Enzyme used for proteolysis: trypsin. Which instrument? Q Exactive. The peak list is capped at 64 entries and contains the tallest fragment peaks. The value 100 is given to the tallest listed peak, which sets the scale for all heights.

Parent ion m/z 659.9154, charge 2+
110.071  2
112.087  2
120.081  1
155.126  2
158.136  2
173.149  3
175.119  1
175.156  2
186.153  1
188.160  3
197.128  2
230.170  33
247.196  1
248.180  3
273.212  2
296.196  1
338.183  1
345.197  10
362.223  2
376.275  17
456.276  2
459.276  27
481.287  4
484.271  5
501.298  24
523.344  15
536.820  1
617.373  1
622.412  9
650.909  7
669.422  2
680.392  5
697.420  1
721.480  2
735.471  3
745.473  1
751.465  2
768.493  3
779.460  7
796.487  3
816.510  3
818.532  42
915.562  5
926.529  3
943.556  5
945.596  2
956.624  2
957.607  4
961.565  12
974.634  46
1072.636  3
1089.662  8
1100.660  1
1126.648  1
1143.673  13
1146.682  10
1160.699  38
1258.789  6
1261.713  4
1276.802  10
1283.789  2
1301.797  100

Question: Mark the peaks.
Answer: 376.28: y1 +K[TMT6plex], 523.34: y2 +F, 622.41: y3 +V, 721.48: y4 +V, 818.53: y5 +P, 974.63: y6 +R, 345.20: b1 +[TMT6plex]-D, 501.30: b2 +R, 697.42: b4 +PV, 796.49: b5 +V, 943.56: b6 +F, 957.61: y6-NH3, 484.27: b2-NH3, 680.39: b4-NH3, 779.46: b5-NH3, 926.53: b6-NH3, 669.42: a4, 768.49: a5, 915.56: a6, 650.91: precursor-H2O++, 296.20: internal PVV, 112.09: imm. R-NH3, 120.08: imm. F, 230.17: cleaved tag

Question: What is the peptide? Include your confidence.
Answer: {"[TMT6plex]-DRPVVFK[TMT6plex]": "99%"}

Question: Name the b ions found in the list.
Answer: b1, b2, b4, b5 and b6.

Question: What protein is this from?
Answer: Probable quinol oxidase subunit 2 (qoxA, Q99V36), residues 150 to 156.

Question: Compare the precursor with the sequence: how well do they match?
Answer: The error is -0.9 ppm, given a calculated m/z of 659.9160.